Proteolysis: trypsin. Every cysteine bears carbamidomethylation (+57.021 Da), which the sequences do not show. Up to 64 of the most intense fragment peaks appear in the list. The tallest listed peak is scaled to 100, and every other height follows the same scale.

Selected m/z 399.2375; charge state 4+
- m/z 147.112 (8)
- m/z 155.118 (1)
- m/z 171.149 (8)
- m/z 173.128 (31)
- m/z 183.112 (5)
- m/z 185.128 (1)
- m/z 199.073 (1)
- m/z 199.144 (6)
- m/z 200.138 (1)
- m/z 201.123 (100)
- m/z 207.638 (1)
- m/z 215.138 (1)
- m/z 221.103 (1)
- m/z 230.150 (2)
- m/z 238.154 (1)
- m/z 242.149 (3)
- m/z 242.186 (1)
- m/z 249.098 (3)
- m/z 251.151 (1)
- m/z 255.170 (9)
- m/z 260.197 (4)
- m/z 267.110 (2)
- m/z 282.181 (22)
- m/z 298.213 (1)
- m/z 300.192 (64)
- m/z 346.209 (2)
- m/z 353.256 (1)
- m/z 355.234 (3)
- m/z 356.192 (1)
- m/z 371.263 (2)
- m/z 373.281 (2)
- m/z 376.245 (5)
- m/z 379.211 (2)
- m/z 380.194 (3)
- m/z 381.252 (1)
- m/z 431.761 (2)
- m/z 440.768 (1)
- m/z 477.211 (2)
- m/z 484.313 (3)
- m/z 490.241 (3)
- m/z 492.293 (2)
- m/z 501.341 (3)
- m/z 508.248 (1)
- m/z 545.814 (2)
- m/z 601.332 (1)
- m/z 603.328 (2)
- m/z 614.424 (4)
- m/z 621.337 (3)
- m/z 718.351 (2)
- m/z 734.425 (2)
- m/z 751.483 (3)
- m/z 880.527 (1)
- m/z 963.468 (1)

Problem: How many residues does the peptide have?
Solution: The peptide has 14 residues.

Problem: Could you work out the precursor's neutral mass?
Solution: Result 1592.921 Da; calc: (m/z − 1.00728) × 4.

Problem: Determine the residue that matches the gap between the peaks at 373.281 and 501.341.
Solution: The match is glutamine (Q): gap 128.060, residue mass 128.059.

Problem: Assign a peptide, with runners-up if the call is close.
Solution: LKGSTNLEHIQIIK (99%)

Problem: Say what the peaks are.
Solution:
147.112	y1
242.186	b2
260.197	y2
282.181	b3-NH3
373.281	y3
376.245	y6++
431.761	y7-H2O++
440.768	y7++
484.313	y4-NH3
501.341	y4
545.814	y9-NH3++
601.332	b6
614.424	y5
751.483	y6
880.527	y7

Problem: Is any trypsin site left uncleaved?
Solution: The peptide has 1, after K2.

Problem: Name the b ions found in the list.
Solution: b2 and b6.

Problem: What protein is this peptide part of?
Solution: T-complex protein 1 subunit beta (CCT2, P39076), residues 184 to 197.